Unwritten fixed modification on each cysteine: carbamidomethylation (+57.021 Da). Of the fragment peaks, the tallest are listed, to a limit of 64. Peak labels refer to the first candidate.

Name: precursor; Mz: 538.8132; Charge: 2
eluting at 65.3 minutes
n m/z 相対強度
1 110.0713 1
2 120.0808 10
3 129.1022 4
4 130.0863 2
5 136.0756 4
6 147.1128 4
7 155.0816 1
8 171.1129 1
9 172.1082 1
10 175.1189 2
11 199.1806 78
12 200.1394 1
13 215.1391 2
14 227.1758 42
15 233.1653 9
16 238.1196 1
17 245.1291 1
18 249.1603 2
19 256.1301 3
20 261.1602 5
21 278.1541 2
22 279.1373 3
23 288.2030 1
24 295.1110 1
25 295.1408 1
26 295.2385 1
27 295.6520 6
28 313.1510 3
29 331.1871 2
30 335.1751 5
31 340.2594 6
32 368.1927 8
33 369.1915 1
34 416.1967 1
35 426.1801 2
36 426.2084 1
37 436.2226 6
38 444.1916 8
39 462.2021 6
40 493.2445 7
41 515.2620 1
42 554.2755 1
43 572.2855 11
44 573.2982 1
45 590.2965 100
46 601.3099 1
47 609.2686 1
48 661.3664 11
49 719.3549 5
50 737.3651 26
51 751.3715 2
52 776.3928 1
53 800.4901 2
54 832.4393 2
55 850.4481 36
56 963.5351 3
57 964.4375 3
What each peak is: 147.1128 [y1 +K]; 278.1541 [y2 +M]; 335.1751 [y3 +G]; 436.2226 [y4 +T]; 493.2445 [y5 +G]; 590.2965 [y6 +P]; 295.6520 [y6++]; 737.3651 [y7 +F]; 850.4481 [y8 +L]; 963.5351 [y9 +I]; 227.1758 [b2 +LI]; 340.2594 [b3 +L]; 129.1022 [y1-H2O]; 130.0863 [y1-NH3]; 238.1196 [y5-H2O++]; 572.2855 [y6-H2O]; 719.3549 [y7-H2O]; 832.4393 [y8-H2O]; 199.1806 [a2]; 155.0816 [PG internal]; 233.1653 [LF-CO internal]; 245.1291 [FP internal]; 256.1301 [PGT internal]; 261.1602 [LF internal]; 313.1510 [PGTG internal]; 444.1916 [PGTGM internal]; 120.0808 [imm(F)]
Ranked matches:
1) LILFPGTGMK 99%
Molecular formula: C51H85N11O12S; Calculated mass: 1075.6100 Da; Precursor mass error: +1.7 ppm; Matched intensity: 85%; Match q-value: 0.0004; Taxon: Dehalobacter restrictus; Measured neutral mass: 1075.612 Da; Order taken from the database: none

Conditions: Sample from Dehalobacter restrictus. Digestion enzyme: trypsin. The instrument was Orbitrap Exploris 480, and the fragmentation method was HCD.